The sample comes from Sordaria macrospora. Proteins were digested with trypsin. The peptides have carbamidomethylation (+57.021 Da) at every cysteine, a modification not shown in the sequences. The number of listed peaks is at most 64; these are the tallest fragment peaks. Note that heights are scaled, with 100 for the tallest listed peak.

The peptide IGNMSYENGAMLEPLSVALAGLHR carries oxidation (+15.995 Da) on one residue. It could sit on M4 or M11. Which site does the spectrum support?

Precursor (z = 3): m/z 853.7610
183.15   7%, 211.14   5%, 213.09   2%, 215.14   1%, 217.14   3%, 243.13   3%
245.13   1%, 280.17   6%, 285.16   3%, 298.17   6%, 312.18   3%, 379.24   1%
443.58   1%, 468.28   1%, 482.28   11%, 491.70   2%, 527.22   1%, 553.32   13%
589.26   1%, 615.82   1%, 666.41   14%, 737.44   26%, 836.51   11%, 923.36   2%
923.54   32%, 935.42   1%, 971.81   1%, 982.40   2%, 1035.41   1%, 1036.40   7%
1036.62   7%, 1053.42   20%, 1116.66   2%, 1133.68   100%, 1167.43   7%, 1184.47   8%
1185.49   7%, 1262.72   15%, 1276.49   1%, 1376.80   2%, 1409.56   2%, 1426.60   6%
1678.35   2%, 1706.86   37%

IGNM(ox)SYENGAMLEPLSVALAGLHR, with M4 as the site. When tested against b9 at 982.40 and b10 at 1053.42, the placement at M4 holds and the placement at M11 does not.

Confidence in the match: 98%
Peaks accounted for:
  312.18 y2
  482.28 y4
  553.32 y5
  666.41 y6
  737.44 y7
  836.51 y8
  923.54 y9
  1036.62 y10
  1133.68 y11
  1262.72 y12
  285.16 b3
  982.40 b9
  1053.42 b10
  1184.47 b11
  1426.60 b13
  1116.66 y11-17
  1035.41 b10-18
  1036.40 b10-17
  1167.43 b11-17
  1409.56 b13-17
  183.15 PL-28 internal
  211.14 PL internal
  215.14 LE-28 internal
  217.14 ML-28 internal
  243.13 LE internal
  245.13 ML internal
  280.17 PLS-18 internal
  298.17 PLS internal
  468.28 PLSVA internal